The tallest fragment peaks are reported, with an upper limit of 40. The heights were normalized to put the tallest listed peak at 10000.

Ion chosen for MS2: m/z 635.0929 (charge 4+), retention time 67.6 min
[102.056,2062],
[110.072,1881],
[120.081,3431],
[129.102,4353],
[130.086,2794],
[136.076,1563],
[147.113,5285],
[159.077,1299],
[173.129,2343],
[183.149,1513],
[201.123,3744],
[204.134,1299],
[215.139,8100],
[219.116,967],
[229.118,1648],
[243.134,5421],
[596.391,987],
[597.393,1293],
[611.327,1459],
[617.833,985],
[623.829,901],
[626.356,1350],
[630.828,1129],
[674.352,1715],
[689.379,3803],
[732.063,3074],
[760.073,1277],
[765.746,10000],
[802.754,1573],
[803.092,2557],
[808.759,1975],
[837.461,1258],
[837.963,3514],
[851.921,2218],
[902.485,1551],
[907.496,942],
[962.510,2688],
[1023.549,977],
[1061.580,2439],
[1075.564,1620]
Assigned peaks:
m/z 147.113: y1
m/z 962.510: y8
m/z 1061.580: y9
m/z 623.829: y11²⁺
m/z 674.352: y12²⁺
m/z 689.379: y19³⁺
m/z 732.063: y21³⁺
m/z 765.746: y22³⁺
m/z 808.759: y23³⁺
m/z 243.134: b2
m/z 129.102: y1-H2O
m/z 130.086: y1-NH3
m/z 902.485: b9-NH3
m/z 215.139: a2
m/z 630.828: precursor-NH3⁴⁺
m/z 159.077: int(TG)
m/z 173.129: int(TV-CO)
m/z 201.123: int(TV)
m/z 102.056: immonium E
Peptide candidates:
* LETGAPRPPATVTNAVSWRSEGIK (very likely)
Formula: C111H181N33O35
Share of listed intensity explained: 65%
Bond coverage: 9 of 23
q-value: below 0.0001
Neutral mass: 2536.342 Da

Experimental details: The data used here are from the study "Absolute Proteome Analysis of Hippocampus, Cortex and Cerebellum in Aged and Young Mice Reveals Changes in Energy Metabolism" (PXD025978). Origin (species): Mus musculus. Experimental condition: strain: C57BL/10J; extract: SDS lysate, MED FASP LysC and trypsin digest. The proteins were cleaved with trypsin. The instrument in this experiment was Q Exactive HF; ions were fragmented by HCD.